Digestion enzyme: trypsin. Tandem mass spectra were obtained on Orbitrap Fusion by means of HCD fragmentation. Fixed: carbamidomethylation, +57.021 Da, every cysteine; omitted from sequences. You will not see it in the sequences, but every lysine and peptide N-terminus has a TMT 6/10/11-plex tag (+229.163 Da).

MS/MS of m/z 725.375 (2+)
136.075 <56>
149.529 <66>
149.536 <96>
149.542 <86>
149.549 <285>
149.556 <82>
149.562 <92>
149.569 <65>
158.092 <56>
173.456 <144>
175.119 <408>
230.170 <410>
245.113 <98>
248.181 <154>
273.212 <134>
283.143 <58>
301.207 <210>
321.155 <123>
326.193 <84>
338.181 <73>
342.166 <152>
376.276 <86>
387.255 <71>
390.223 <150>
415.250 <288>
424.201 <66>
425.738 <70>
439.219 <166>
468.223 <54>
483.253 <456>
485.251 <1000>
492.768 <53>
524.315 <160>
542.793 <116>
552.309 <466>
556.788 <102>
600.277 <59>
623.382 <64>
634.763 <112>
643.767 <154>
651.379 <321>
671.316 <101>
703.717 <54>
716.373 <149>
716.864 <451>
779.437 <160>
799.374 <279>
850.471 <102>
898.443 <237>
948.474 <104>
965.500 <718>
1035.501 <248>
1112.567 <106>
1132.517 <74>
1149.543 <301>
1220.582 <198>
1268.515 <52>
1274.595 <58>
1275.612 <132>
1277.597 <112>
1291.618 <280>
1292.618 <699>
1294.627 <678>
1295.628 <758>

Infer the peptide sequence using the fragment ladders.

With m/z 725.375 and charge 2+, the precursor has a neutral mass of 1448.735 Da.

y ions: C-terminus first, starting mass water plus a proton (19.018):
y1 175.119: +156.101 = R
y2 338.181: +163.062 = Y
y3 485.251: +147.070 = F
y4 600.277: +115.026 = D
y5 671.316: +71.039 = A
y6 799.374: +128.058 = Q
y7 898.443: +99.069 = V
y8 1035.501: +137.058 = H
y9 1149.543: +114.042 = N
From the final y ion to the full peptide (MH+): 300.20 = A with the terminal +229.16

b series, N-terminal residue first, counted from a proton (1.007):
b1 301.207: +300.200 = A with the terminal +229.16
b2 415.250: +114.043 = N
b3 552.309: +137.059 = H
b4 651.379: +99.070 = V
b5 779.437: +128.058 = Q
b6 850.471: +71.034 = A
b7 965.500: +115.029 = D
b8 1112.567: +147.067 = F
Remainder from the last b ion to MH+ minus water: 319.17 = possibly R + Y (order not shown)

The assignment is ANHVQADFYR, and calculation gives its mass as 1448.736 Da.

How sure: 0.99
Peaks accounted for: 136.075 is imm Y; 158.092 is y1-NH3; 175.119 is y1; 230.170 is tag ion; 273.212 is a1; 301.207 is b1; 321.155 is y2-NH3; 338.181 is y2; 387.255 is a2; 390.223 is b5^2+; 415.250 is b2; 425.738 is b6^2+; 468.223 is y3-NH3; 483.253 is b7^2+; 485.251 is y3; 524.315 is a3; 552.309 is b3; 556.788 is b8^2+; 600.277 is y4; 623.382 is a4; 651.379 is b4; 671.316 is y5; 716.373 is p-H2O^2+; 716.864 is p-NH3^2+; 779.437 is b5; 799.374 is y6; 850.471 is b6; 898.443 is y7; 948.474 is b7-NH3; 965.500 is b7; 1035.501 is y8; 1112.567 is b8; 1132.517 is y9-NH3; 1149.543 is y9